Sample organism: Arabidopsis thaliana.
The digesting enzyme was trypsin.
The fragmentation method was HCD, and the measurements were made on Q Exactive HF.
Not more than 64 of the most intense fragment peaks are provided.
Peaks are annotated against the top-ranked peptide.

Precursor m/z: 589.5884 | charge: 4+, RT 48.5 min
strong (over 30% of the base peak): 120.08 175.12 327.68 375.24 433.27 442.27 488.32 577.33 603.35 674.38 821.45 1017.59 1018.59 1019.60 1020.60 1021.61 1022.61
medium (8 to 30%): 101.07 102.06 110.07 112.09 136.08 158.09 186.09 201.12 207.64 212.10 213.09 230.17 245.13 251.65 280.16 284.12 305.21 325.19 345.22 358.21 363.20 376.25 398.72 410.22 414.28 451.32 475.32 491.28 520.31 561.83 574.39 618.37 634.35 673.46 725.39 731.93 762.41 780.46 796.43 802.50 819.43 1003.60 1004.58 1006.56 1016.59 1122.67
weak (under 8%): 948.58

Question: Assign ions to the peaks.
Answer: 175.12 [y1], 561.83 [y7²⁺], 618.37 [y8²⁺], 731.93 [y10²⁺], 780.46 [y11²⁺], 442.27 [b1], 327.68 [b3²⁺], 725.39 [b4], 363.20 [b4²⁺], 796.43 [b5], 398.72 [b5²⁺], 158.09 [y1-NH3], 1006.56 [y6-NH3], 414.28 [a1], 284.12 [int. PDA], 325.19 [int. PNL], 102.06 [imm E], 110.07 [imm H], 112.09 [imm R-NH3], 305.21 [tag ion]

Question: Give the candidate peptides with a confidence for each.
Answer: [TMTpro]-HPDAAPNLIVTEAK[TMTpro]DR 99%
Another precursor seems to contribute: [TMTpro]-QSGGQGQFADITVR, charge 3, m/z 589.98; its peaks: 375.24 [y3], 488.32 [y4], 520.31 [b2], 577.33 [b3], 603.35 [y5], 634.35 [b4], 674.38 [y6], 762.41 [b5], 819.43 [b6], 821.45 [y7]